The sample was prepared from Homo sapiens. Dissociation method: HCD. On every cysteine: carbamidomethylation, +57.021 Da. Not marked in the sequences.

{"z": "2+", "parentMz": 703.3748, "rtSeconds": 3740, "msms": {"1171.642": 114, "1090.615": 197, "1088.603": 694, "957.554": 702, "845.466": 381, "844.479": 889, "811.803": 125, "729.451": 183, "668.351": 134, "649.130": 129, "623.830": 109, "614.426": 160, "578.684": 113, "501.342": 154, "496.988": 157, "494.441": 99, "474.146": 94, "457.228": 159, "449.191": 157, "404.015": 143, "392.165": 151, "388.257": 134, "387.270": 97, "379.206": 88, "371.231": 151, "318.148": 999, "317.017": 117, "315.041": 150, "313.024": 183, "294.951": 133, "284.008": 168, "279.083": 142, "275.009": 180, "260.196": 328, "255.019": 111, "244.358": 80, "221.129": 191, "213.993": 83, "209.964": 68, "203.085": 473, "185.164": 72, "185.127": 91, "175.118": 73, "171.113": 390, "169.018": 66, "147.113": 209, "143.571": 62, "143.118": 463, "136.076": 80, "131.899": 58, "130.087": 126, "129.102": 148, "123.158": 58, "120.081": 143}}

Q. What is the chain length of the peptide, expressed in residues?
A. 12 amino acid residues.

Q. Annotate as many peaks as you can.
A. 147.113 is y_1, 260.196 is y_2, 388.257 is y_3, 501.342 is y_4, 614.426 is y_5, 729.451 is y_6, 844.479 is y_7, 957.554 is y_8, 1088.603 is y_9, 171.113 is b_2, 318.148 is b_3, 449.191 is b_4, 129.102 is y_1-H2O, 130.087 is y_1-NH3, 371.231 is y_3-NH3, 1171.642 is y_10-CH4SO, 143.118 is a_2, 279.083 is internal M(+15.99)M, 392.165 is internal M(+15.99)ML, 457.228 is internal LDDL

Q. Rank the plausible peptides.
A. AVM(+15.99)MLDDLLQLK (prob. 0.99)

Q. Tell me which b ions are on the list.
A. b2, b3 and b4.

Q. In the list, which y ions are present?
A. y1, y2, y3, y4, y5, y6, y7, y8 and y9.

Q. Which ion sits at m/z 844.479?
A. The ion observed at m/z 844.479 is y_7. It represents the last 7 residues (DDLLQLK), charge 1+.